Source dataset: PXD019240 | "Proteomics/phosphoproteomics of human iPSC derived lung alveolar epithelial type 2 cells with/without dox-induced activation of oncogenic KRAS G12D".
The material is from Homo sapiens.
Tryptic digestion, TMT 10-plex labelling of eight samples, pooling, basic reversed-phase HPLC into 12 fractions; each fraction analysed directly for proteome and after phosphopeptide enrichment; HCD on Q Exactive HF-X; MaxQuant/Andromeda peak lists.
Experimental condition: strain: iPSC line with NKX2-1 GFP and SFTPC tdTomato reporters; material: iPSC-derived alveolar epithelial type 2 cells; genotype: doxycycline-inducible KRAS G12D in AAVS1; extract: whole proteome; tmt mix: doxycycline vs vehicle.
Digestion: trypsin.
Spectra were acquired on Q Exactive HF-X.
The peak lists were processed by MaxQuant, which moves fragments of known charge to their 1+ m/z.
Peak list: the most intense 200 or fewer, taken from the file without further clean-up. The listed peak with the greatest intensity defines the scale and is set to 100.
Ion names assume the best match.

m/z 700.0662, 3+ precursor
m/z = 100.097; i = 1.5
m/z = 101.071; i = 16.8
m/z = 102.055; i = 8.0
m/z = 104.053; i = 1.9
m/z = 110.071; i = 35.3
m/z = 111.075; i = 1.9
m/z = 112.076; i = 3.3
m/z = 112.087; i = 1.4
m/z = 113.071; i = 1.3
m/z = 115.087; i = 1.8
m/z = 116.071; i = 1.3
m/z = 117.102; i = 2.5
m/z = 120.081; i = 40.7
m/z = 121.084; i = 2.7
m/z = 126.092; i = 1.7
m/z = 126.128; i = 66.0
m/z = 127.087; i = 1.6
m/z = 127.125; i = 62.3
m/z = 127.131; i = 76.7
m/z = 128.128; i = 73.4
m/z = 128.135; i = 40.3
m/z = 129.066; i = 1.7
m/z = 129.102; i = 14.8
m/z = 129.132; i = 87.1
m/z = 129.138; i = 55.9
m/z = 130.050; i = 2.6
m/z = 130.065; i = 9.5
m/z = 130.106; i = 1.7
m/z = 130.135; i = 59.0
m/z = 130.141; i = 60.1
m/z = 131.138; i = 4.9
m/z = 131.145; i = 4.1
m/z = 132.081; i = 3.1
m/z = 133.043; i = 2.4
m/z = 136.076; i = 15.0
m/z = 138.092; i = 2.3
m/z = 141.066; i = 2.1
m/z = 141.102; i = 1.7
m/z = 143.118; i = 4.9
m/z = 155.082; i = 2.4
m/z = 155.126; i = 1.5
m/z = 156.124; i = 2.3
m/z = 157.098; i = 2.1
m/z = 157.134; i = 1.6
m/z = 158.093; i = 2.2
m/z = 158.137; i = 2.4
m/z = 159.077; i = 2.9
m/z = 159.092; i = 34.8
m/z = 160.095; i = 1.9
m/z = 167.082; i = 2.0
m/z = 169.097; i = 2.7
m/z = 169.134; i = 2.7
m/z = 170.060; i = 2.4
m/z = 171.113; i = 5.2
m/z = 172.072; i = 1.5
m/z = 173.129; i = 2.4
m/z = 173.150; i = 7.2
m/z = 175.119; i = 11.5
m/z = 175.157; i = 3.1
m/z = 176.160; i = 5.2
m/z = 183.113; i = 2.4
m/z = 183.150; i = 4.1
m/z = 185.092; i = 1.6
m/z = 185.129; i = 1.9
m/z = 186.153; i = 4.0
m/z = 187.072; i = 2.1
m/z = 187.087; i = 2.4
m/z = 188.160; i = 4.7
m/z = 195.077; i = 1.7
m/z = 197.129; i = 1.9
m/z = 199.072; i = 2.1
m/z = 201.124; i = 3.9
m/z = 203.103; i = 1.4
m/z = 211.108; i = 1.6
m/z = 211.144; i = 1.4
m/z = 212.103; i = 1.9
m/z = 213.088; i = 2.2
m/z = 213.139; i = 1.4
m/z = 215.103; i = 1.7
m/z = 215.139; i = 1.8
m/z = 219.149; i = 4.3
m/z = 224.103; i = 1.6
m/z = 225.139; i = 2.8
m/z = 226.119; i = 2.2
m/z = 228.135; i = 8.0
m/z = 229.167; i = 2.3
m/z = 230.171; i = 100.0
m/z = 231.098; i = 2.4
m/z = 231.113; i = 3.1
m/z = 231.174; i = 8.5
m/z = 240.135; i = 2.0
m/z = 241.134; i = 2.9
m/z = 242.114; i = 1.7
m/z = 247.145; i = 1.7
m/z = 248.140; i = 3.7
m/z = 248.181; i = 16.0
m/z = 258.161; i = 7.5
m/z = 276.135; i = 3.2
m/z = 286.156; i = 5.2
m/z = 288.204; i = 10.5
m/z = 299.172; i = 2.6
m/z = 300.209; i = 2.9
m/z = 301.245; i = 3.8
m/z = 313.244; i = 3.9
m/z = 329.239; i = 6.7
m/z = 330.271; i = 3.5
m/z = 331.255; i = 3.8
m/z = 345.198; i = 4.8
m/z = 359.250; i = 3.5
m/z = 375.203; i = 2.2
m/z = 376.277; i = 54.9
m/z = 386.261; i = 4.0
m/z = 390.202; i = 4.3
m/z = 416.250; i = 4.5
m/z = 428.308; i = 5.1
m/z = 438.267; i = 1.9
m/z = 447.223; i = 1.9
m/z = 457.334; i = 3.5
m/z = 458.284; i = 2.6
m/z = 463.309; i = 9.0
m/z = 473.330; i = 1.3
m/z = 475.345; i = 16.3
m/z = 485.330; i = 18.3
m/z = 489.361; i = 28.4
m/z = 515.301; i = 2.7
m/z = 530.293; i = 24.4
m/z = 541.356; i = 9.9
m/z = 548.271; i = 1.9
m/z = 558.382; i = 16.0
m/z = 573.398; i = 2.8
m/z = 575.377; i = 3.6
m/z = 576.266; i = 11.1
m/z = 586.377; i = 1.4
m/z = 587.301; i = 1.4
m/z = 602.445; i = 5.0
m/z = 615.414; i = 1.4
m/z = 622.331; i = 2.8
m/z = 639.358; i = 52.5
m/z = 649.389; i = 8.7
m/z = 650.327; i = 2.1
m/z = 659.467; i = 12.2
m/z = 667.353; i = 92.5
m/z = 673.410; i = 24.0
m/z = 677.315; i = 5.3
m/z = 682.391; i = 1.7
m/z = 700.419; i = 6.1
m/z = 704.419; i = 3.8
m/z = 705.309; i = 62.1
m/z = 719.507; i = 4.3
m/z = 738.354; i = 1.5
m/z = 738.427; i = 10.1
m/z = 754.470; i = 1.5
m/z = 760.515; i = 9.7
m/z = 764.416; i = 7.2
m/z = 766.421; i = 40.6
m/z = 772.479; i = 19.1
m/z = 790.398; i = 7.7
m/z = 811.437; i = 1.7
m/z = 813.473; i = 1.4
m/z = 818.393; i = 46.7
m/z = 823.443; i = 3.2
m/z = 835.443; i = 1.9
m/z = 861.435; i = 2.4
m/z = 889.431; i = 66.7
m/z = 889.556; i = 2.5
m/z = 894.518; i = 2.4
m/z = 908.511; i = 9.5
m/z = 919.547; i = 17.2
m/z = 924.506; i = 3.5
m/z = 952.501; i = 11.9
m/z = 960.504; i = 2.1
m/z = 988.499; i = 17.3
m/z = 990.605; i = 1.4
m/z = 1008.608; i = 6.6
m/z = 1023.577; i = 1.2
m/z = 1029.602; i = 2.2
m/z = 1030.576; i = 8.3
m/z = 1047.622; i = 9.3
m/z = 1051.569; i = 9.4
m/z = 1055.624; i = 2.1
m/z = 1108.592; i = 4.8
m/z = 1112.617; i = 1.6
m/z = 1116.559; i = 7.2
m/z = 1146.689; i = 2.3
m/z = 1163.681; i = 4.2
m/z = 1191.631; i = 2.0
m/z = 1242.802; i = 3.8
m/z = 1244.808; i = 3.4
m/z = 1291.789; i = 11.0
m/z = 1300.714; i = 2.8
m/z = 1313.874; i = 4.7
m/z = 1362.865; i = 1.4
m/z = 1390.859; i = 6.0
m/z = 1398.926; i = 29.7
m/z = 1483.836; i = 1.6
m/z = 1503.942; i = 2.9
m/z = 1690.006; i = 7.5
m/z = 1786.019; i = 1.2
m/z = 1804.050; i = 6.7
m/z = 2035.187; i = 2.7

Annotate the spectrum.
376.28 y1, 489.36 y2, 602.45 y3, 659.47 y4, 760.52 y5, 889.56 y6, 990.61 y7, 1047.62 y8, 1146.69 y9, 416.25 b1, 530.29 b2, 667.35 b3, 766.42 b4, 952.50 b5, 1051.57 b6, 1108.59 b7, 359.25 y1-NH3, 650.33 b3-NH3, 375.20 b4-NH3 2+, 1191.63 b8-H2O, 639.36 a3, 738.43 a4, 924.51 a5, 1023.58 a6, 102.06 imm E, 110.07 imm H, 159.09 imm W, 230.17 cleaved tag, 126.13 reporter, 127.13 reporter, 127.13 reporter, 128.13 reporter, 128.14 reporter, 129.13 reporter, 129.14 reporter, 130.14 reporter, 130.14 reporter, 131.14 reporter, 131.15 reporter, 111.08 imm H isotope, 160.10 imm W isotope, 231.17 cleaved tag isotope

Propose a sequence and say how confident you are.
(tmt)-WNHVWVGTETGILK(tmt)
Match confidence: 99%